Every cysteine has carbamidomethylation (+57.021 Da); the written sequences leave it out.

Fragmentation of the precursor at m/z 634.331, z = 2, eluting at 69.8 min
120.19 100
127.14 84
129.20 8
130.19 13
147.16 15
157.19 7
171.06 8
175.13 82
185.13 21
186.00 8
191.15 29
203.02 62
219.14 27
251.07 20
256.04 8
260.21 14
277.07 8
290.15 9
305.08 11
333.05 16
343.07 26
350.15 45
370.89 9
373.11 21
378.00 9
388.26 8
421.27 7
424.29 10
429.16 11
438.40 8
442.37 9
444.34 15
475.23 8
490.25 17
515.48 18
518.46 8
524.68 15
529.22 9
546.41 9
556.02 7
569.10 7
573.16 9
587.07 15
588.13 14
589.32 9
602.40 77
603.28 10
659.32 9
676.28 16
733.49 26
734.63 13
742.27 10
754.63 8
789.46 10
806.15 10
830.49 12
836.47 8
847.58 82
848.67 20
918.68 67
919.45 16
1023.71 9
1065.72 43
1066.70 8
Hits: {"AMFANMSAALIK": "confident"}
Mods: none | Chemical formula: C56H94N14O15S2 | Calculated mass: 1266.6465 Da | Matched intensity: 60% | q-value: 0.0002 | From protein: Large ribosomal subunit protein bL17 (rplQ, A9W4R4) | Location: 19-30 | Observed mass: 1266.647 Da | Order not shown by the fragments: A1-M2
Ions assigned:
147.16	y1
260.21	y2
373.11	y3
444.34	y4
515.48	y5
602.40	y6
733.49	y7
847.58	y8
424.29	y8^2
918.68	y9
1065.72	y10
203.02	b2
350.15	b3
421.27	b4
129.20	y1-18
130.19	y1-17
830.49	y8-17
185.13	b2-18
518.46	b5-17
175.13	a2
120.19	imm F
603.28	y6+i
734.63	y7+i
848.67	y8+i
1066.70	y10+i

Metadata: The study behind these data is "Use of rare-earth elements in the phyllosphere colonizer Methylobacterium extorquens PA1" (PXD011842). The sample material stems from Methylorubrum extorquens PA1. Sample details: strain: PA1; material: bacterial cells. Protease used: trypsin. The instrument in this experiment was Orbitrap Fusion; ions were fragmented by HCD. Fragment tolerance: 0.5 m/z.